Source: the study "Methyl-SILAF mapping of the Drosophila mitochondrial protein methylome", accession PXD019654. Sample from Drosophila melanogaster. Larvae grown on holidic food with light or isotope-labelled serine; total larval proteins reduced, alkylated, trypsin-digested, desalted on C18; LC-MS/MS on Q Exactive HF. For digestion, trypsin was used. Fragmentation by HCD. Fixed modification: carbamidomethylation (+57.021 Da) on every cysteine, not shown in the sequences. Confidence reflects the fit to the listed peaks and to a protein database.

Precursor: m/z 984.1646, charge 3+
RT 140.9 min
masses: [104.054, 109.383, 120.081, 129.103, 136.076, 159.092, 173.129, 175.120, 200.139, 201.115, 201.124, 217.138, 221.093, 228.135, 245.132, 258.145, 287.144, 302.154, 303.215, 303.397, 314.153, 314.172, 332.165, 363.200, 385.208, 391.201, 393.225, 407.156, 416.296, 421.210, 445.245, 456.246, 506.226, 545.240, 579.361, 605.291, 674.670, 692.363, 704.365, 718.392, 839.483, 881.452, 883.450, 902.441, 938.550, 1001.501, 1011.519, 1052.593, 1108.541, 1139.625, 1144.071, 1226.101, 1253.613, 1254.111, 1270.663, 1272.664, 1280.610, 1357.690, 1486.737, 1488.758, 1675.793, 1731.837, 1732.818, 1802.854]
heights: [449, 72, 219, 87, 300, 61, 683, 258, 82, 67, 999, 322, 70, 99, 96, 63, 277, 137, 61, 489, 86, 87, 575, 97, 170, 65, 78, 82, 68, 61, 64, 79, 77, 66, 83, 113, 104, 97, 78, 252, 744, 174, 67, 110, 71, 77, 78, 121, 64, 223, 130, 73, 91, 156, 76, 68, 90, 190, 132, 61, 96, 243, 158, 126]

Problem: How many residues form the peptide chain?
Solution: 27 residues in total.

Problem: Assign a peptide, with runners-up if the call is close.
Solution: SLMLGYADVVVAGGMESMSNVPYYLKR [almost certain, 99%]

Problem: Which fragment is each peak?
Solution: y1 (175.120) | y2 (303.215) | y3 (416.296) | y4 (579.361) | y6 (839.483) | y7 (938.550) | y8 (1052.593) | y9 (1139.625) | y10 (1270.663) | y11 (1357.690) | y12 (1486.737) | y15 (1731.837) | y16 (1802.854) | y23²⁺ (1253.613) | b2 (201.124) | b3 (332.165) | b4 (445.245) | y3-NH3²⁺ (200.139) | y5-NH3²⁺ (363.200) | b3-H2O (314.153) | a2 (173.129) | int(LM-CO) (217.138) | int(GY) (221.093) | int(VAG) (228.135) | int(LM) (245.132) | int(MLG) (302.154) | int(DVV) (314.172) | int(ADVV) (385.208) | int(GYAD) (407.156) | imm. M (104.054) | imm. Y (136.076) | y23²⁺ M+1 (1254.111)

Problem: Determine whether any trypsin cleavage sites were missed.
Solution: Missed after K26; count 1.

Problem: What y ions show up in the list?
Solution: y1, y2, y3, y4, y6, y7, y8, y9, y10, y11, y12, y15, y16 and y23.

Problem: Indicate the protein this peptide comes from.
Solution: Acetyl-CoA acetyltransferase 1, isoform A (Acat1, Q9W3N9), residues 122 to 148.

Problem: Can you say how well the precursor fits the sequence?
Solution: The calculated m/z equals 984.1552; accordingly, the error equals +9.5 ppm.